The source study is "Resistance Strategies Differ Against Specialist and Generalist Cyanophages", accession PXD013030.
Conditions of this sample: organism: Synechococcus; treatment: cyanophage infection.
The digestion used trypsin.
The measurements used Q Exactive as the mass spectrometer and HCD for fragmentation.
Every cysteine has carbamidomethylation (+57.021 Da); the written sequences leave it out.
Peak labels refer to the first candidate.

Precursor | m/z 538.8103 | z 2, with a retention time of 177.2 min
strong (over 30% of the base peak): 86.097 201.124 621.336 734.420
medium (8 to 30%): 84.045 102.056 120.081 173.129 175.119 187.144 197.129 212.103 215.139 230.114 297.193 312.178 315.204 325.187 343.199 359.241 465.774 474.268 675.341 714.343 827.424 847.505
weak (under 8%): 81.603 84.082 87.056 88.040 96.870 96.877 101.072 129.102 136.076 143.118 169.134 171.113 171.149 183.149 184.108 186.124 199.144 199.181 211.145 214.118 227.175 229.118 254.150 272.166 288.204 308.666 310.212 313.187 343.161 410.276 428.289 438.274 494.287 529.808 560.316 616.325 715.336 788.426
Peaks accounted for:
86.097  Imm-L/I
101.072  a2
120.081  Imm-F
175.119  y1
187.144  int TL-CO
197.129  int TL-H2O
199.181  int LL-CO
212.103  b3-H2O
215.139  int TL
227.175  int LL
230.114  b3
288.204  y2
315.204  a4
325.187  b4-H2O
343.199  b4
359.241  y3
438.274  b5-H2O
465.774  y8-H2O 2+
474.268  y4
494.287  y9-H2O 2+
529.808  precursor-H2O 2+
621.336  y5
734.420  y6
847.505  y7
ID: AGTLLFN[+0.9840]ALR
Certainty: near certain
Elemental formula: C49H81N13O14 | Precursor mass error: +3.2 ppm | Bond coverage: 7 of 9 | Precursor neutral mass: 1075.606 Da | Stretches of unproven order: A1-T3